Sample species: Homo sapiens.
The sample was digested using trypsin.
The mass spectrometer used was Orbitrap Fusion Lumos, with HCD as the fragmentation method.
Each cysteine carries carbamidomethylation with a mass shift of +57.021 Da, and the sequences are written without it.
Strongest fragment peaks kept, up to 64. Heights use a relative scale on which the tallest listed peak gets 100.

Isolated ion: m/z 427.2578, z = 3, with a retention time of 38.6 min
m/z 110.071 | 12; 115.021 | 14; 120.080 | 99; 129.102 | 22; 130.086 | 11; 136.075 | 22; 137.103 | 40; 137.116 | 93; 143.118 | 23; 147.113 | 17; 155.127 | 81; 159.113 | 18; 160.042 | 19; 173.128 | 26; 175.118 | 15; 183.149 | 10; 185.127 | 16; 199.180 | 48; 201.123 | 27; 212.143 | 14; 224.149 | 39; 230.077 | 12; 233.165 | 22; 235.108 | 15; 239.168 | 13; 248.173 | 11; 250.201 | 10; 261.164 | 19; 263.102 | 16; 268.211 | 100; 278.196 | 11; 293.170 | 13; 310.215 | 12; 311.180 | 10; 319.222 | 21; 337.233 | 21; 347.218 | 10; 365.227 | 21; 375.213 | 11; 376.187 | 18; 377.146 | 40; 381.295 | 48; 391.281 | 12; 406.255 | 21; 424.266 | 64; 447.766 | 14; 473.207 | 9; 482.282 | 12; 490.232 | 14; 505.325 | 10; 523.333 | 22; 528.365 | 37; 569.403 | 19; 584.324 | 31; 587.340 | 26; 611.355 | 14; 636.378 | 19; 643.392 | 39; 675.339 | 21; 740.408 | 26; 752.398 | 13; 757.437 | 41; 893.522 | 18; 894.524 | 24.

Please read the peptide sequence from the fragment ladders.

For precursor m/z 427.2578 and charge 3+: neutral mass 1278.752 Da.

The y ions, taken from the C-terminus, build up from water plus a proton (19.018):
y1 155.127: +136.109 = K(+8.01)
y2 268.211: +113.084 = L/I
y3 381.295: +113.084 = L/I
y4 528.365: +147.070 = F
y5 643.392: +115.027 = D
y6 757.437: +114.045 = N
Spacing between the final y ion and MH+: 522.32 = an unread stretch

b series read N-terminus first; origin at a proton (1.007):
b(n) 224.149: +223.142 = an unread stretch
b(n) 337.233: +113.084 = L/I
b(n) 424.266: +87.033 = S
b(n) 523.333: +99.067 = V
b(n) 752.398: +229.065 = a gap that may be D + N (this step gives no order)

From these steps alone: [223.142]LSVNDFLLK(+8.01). Leu and Ile weigh the same, so both are written L.

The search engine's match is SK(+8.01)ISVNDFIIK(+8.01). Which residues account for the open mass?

SK(+8.01) weighs 223.141, for the gap of 223.142.
Calculated mass 1278.752 Da; observed 1278.752 Da.

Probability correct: 0.99
Ion assignments: 268.211 is y2; 120.080 is imm F; 137.116 is y1-H2O; 155.127 is y1; 424.266 is b4; 381.295 is y3; 757.437 is y6; 377.146 is NDF internal; 224.149 is b2; 643.392 is y5; 528.365 is y4; 201.123 is IS internal; 173.128 is IS-CO internal; 740.408 is y6-NH3; 523.333 is b5; 337.233 is b3; 406.255 is b4-H2O; 319.222 is b3-H2O; 376.187 is DFI internal; 263.102 is DF internal; 235.108 is DF-CO internal; 490.232 is NDFI internal; 752.398 is b7; 230.077 is ND internal; 505.325 is b5-H2O; 250.201 is y2-H2O